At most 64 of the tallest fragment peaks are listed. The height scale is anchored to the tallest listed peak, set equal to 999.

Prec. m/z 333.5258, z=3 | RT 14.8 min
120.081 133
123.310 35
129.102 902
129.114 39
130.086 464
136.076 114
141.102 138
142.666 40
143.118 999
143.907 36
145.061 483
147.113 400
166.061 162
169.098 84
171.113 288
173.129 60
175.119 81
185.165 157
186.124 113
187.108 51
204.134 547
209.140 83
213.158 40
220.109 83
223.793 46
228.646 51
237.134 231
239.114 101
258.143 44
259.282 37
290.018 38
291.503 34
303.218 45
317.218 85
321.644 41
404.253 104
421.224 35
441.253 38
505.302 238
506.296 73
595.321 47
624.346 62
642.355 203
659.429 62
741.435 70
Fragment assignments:
147.113 y1
204.134 y2
317.218 y3
404.253 y4
505.302 y5
642.355 y6
741.435 y7
145.061 b2
258.143 b3
595.321 b6
129.102 y1-H2O
130.086 y1-NH3
186.124 y2-H2O
187.108 y2-NH3
624.346 y6-H2O
Possible sequences:
1) SGIVHTSIGK (prob. 0.99)
Molecular formula: C43H75N13O14 | Monoisotopic mass: 997.5556 Da | Intensity explained: 53% | Backbone bonds with an ion: 8 of 9 | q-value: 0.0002 | Residues whose order the peaks leave open: S1-G2

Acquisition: Protein digestion was performed with trypsin. Acquired on Q Exactive HF with HCD.